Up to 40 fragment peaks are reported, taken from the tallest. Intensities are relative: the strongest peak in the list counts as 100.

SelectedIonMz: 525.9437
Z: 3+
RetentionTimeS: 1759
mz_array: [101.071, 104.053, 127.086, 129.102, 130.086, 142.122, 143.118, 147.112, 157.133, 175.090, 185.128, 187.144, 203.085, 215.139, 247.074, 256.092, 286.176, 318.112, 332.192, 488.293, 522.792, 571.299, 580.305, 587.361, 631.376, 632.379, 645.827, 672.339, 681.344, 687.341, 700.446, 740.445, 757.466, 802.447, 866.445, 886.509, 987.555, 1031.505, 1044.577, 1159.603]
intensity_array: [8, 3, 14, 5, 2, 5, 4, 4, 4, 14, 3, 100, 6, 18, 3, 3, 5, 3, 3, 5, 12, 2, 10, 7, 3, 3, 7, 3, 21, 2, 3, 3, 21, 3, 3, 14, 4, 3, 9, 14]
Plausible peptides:
  TIAMDGTEGLVRGQK, high
PTMs: none
Chemical formula: C65H114N20O23S
Calculated mass: 1574.8086 Da
Bonds covered: 12 of 14
Precursor neutral mass: 1574.809 Da
Peak annotations: 101.071 is imm. Q, 104.053 is imm. M, 129.102 is y1-18, 130.086 is y1-17, 147.112 is y1, 157.133 is internal-IA-28, 175.090 is internal-AM-28, 185.128 is internal-IA, 187.144 is a2, 203.085 is internal-AM, 215.139 is b2, 247.074 is internal-MD, 286.176 is b3, 318.112 is internal-AMD, 332.192 is y3, 488.293 is y4, 522.792 is y10^2, 571.299 is y11-18^2, 580.305 is y11^2, 587.361 is y5, 645.827 is y12^2, 672.339 is y13-18^2, 681.344 is y13^2, 700.446 is y6, 740.445 is y7-17, 757.466 is y7, 886.509 is y8, 987.555 is y9, 1044.577 is y10, 1159.603 is y11

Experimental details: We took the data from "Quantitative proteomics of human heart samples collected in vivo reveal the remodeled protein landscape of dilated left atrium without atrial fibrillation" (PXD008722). The sample was prepared from Homo sapiens. Sample conditions: material: right atrium biopsy; clinical group: mitral valve regurgitation; fraction: 11. Enzymatic digestion was performed using trypsin. Fragmentation was carried out by HCD, with Q Exactive as the instrument.